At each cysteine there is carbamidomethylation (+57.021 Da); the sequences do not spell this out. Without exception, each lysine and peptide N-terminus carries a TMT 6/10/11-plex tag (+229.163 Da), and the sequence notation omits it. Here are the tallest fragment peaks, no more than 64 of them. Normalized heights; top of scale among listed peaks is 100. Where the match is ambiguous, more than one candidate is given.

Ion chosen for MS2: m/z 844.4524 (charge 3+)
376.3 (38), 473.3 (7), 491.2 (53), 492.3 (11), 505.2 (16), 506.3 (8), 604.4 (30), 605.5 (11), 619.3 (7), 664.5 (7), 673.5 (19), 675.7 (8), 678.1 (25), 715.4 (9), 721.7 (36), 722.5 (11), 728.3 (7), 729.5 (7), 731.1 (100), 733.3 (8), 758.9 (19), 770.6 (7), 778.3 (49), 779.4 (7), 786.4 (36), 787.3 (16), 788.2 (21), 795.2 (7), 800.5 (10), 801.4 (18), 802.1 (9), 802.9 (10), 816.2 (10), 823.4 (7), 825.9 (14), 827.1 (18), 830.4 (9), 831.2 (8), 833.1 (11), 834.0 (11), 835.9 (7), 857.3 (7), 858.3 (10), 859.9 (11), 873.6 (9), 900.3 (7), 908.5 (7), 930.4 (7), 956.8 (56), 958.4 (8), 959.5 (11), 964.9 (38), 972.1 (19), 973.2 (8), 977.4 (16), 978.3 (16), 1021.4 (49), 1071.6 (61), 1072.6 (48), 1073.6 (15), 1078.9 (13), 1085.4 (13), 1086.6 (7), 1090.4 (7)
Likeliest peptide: QFPALGLDPCLLEDELDK
Chance of being right: 99%
Other possibilities: none
Modified residues: only the fixed ones | Molecular formula: C108[13C]8H185N23[15N]2O35S | Calculated mass: 2530.3395 Da | Explained intensity: 64% | Cleavages seen: 9 of 17
Peak annotations: y1 at 376.3, y2-18 at 473.3, y2 at 491.2, y2+i at 492.3, b2 at 505.2, y3 at 604.4, y3+i at 605.5, b4 or y9-18^2 at 673.5, y4-18 at 715.4, b11^2 at 721.7, y10^2 at 731.1, y4 at 733.3, b12^2 at 778.3, b5 at 786.4, b5+i at 787.3, y5-18 at 830.4, y12-18^2 at 835.9, y13^2 at 873.6, b7 or y15-18^2 at 956.8, y6-18 at 959.5, b15^2 at 964.9, y6 at 977.4, b16^2 at 1021.4, b8 at 1071.6, b8+i at 1072.6, y7 at 1090.4

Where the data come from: In terms of species, the sample is from Mus musculus. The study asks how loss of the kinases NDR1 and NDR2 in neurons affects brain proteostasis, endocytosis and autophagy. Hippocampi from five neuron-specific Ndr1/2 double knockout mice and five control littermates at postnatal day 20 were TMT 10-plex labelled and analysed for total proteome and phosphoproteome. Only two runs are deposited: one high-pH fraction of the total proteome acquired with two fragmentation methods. Sample details: strain: C57BL/6J background; material: hippocampus; time: postnatal day 20; extract: total proteome (phospho-enrichment flow-through), high-pH reversed-phase fraction; tmt mix: 5 control and 5 Ndr1/2 double knockout hippocampi; fraction: high-pH fraction 4. The protease used was trypsin. Spectra from Orbitrap Eclipse, fragmentation method CID. Fragment tolerance: 0.5 m/z.